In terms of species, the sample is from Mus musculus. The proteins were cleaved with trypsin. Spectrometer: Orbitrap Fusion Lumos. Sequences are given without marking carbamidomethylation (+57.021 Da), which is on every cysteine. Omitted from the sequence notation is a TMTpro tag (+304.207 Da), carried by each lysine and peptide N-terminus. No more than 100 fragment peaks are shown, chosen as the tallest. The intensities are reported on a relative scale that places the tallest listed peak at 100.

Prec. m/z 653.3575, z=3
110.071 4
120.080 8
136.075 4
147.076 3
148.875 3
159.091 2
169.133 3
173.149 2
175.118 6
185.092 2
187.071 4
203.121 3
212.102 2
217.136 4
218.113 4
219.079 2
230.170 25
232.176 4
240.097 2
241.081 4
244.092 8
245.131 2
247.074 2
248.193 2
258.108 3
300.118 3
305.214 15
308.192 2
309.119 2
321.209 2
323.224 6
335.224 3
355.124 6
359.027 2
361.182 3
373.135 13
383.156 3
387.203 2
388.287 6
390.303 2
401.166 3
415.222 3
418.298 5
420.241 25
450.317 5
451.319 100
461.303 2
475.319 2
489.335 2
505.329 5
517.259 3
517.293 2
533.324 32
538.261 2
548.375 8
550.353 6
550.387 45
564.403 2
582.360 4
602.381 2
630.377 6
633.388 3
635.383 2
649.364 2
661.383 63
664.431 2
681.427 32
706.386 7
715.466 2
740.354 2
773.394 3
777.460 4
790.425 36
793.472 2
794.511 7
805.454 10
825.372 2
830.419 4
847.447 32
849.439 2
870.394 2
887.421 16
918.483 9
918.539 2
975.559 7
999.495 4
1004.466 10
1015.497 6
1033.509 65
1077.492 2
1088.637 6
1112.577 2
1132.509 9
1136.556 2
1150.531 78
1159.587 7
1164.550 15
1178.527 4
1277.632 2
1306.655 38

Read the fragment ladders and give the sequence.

The precursor's neutral mass is 1957.051 Da, given m/z 653.3575 and charge 3+.

The y ladder begins at 19.018 (water plus a proton) and is read from the C-terminus:
y1 451.319: +432.301 = K(+304.21)
y2 550.387: +99.068 = V
y3 681.427: +131.040 = M
y4 794.511: +113.084 = L/I
Step from the last y ion to MH+: 1163.55 = a stretch of undetermined residues

The b series goes from the N-terminus, and its starting value is a proton (1.007):
b1 420.241: +419.234 = D with the terminal +304.21
b2 533.324: +113.083 = L/I
b3 661.383: +128.059 = Q
b4 790.425: +129.042 = E
b5 847.447: +57.022 = G
b6 918.483: +71.036 = A
b7 1033.509: +115.026 = D
b8 1164.550: +131.041 = M
b9 1277.632: +113.082 = L/I
Mass difference, last b ion to MH+ minus H2O: 662.42 = a stretch of undetermined residues

Peptide match DIQEGADMLMVK; calc. mass 1957.051 Da. Note that the steps do not separate L from I.

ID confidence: 99%
Fragment assignments:
* 451.32 = y1
* 550.39 = y2
* 681.43 = y3
* 794.51 = y4
* 420.24 = b1
* 533.32 = b2
* 661.38 = b3
* 790.43 = b4
* 847.45 = b5
* 918.48 = b6
* 1033.51 = b7
* 1164.55 = b8
* 1277.63 = b9
* 773.39 = b4-NH3
* 830.42 = b5-NH3
* 1015.50 = b7-H2O
* 505.33 = a2
* 633.39 = a3
* 1136.56 = a8
* 187.07 = internal EG
* 217.14 = internal ML-CO
* 219.08 = internal DM-CO
* 240.10 = internal QE-H2O
* 244.09 = internal GAD
* 245.13 = internal ML
* 247.07 = internal DM
* 258.11 = internal QE
* 373.14 = internal EGAD
* 305.21 = whole tag